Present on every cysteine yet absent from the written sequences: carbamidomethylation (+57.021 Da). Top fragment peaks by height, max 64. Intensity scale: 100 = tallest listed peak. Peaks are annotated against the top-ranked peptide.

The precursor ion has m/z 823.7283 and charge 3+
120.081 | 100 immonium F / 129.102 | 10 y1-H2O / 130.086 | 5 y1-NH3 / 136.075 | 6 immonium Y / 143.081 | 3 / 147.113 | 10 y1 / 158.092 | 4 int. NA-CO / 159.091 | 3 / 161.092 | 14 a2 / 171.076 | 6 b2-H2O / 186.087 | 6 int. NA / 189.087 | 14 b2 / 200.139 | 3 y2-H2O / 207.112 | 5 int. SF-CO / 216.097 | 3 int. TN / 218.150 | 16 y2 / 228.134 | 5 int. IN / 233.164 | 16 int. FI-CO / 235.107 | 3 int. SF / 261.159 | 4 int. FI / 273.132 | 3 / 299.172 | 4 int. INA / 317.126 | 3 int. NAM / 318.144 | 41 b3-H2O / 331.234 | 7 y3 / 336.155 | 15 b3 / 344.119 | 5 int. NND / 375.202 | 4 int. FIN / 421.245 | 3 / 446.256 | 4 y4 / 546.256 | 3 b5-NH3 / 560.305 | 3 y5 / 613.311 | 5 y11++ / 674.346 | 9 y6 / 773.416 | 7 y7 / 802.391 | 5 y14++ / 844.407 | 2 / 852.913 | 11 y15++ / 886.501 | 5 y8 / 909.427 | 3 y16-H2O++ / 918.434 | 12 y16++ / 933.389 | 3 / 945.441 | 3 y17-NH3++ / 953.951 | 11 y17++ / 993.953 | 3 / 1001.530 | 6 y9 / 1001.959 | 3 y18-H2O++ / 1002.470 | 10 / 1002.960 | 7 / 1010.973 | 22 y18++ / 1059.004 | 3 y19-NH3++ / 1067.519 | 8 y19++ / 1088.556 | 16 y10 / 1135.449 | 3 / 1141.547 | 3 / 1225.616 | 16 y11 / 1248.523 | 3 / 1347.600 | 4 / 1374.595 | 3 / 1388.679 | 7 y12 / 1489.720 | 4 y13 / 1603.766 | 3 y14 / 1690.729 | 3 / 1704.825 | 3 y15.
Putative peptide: TSFINAMTNTYHSDIVNNDIAK - 0.99
Elemental formula: C106H165N29O37S; Monoisotopic mass: 2468.1642 Da; Precursor mass error: -0.5 ppm; Bonds covered: 20 of 21; Observed mass: 2468.163 Da; Order taken from the database: T1-S2

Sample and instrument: The enzyme used for digestion was trypsin. The mass spectrometer used was Q Exactive HF, with HCD as the fragmentation method.